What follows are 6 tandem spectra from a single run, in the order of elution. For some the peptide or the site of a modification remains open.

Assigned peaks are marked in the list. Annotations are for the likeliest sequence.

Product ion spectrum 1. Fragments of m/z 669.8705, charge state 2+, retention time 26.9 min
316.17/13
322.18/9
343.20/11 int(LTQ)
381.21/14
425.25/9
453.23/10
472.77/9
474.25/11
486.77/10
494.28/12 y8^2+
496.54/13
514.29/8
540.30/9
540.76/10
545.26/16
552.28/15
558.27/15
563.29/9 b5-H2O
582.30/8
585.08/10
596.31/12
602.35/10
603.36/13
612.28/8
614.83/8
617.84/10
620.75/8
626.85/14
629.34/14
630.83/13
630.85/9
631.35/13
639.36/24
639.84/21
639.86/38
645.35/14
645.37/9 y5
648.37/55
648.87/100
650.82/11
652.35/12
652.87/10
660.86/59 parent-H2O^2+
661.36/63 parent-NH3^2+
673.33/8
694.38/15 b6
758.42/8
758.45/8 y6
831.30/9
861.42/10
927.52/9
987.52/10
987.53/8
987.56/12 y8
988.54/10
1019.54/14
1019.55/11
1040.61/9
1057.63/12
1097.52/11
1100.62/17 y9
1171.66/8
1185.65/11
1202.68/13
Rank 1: HTLTQIK(+43.01)DAIR (confidence 40%); else something else (confidence 60%)

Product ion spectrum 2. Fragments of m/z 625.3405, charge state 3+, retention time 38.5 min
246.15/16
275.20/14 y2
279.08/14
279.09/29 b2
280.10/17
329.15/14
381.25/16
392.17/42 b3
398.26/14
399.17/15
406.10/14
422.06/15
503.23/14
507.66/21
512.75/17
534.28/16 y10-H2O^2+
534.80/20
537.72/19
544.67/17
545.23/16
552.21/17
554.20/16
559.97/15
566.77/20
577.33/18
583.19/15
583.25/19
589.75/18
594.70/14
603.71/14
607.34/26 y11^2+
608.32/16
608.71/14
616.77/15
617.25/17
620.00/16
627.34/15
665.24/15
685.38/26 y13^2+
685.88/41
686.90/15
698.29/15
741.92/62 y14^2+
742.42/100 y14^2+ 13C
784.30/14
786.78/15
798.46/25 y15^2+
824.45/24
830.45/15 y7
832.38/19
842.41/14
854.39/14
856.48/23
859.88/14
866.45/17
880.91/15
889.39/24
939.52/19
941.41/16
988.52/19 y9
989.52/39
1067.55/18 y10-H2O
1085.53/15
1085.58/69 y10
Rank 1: YDILGVKPSASPEEIKK (confidence 99%)
Mods: none
Theoretical neutral mass: 1873.0197 Da
Intensity explained: 34%
Order taken from the database: Y1-D2, G5-V6, S9-A10, S11-I15

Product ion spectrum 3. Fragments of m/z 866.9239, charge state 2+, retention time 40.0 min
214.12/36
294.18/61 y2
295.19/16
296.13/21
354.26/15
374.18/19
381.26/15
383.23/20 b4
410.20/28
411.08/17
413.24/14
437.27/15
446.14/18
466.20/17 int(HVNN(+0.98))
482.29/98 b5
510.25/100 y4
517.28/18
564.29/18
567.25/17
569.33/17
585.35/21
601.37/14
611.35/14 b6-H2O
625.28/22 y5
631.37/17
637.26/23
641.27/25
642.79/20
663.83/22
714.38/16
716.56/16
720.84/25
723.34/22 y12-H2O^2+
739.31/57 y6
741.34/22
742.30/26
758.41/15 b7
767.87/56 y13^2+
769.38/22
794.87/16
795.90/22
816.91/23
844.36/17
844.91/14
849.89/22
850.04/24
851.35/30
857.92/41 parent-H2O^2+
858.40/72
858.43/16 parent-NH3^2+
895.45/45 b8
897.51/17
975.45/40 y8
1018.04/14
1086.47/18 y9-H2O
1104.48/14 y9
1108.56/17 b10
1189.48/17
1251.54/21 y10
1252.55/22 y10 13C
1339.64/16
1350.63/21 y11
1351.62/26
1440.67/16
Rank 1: TPALVFEHVNN(+0.98)TDFK (confidence 98%)
Mods: deamidation on N11
Theoretical neutral mass: 1731.8468 Da
Intensity explained: 45%
Order taken from the database: T1-P2, A3-L4, T12-D13, F14-K15

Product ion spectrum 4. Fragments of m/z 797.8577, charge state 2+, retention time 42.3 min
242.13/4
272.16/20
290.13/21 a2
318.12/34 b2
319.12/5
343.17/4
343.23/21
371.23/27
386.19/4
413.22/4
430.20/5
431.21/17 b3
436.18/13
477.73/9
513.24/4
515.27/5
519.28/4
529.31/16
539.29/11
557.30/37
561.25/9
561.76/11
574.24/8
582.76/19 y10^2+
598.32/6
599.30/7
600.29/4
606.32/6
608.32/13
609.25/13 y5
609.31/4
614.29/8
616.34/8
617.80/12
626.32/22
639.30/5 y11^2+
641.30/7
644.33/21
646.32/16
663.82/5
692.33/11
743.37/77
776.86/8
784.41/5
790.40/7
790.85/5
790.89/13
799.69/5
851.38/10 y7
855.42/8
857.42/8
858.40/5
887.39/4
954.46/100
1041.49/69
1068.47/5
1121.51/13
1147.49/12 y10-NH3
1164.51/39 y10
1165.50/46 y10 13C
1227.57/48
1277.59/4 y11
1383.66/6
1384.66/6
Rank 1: WMIPSEAK(+43.01)ESMDK (confidence 30%); else WMIPSEAKESMDK(+43.01) (confidence 5%); else something else (confidence 65%)
The fragments leave the site open.

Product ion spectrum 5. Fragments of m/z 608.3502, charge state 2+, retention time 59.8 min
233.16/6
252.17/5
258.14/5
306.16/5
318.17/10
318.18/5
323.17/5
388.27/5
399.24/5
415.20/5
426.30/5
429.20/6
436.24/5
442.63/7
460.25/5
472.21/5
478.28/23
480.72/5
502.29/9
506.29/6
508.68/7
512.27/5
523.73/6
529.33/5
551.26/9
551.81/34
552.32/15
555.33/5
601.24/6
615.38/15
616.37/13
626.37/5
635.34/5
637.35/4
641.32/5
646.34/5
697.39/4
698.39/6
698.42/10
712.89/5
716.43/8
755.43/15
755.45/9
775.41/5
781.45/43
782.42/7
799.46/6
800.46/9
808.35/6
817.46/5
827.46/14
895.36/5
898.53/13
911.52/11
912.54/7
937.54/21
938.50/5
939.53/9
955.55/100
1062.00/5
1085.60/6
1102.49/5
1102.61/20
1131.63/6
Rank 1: no confident match

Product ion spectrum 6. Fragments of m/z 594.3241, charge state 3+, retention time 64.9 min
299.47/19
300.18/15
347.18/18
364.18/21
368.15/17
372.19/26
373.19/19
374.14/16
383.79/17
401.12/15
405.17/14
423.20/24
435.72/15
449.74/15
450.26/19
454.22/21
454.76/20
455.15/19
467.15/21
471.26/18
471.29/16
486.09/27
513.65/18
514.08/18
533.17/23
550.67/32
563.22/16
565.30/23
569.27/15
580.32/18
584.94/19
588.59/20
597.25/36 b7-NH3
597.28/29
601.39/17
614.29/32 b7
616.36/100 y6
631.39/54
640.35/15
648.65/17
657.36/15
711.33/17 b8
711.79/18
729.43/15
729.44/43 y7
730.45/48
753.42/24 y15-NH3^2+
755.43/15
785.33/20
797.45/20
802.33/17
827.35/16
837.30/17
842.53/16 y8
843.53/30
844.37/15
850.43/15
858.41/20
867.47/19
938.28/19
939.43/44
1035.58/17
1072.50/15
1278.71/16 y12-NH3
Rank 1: GNSGGIQPDLLISLTAPK (confidence 85%); else something else (confidence 15%)
Mods: none
Theoretical neutral mass: 1779.9731 Da
Intensity explained: 20%
Order taken from the database: G1-Q7, D9-L10, S13-K18

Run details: Cleavage enzyme: trypsin. Data were collected on timsTOF Pro.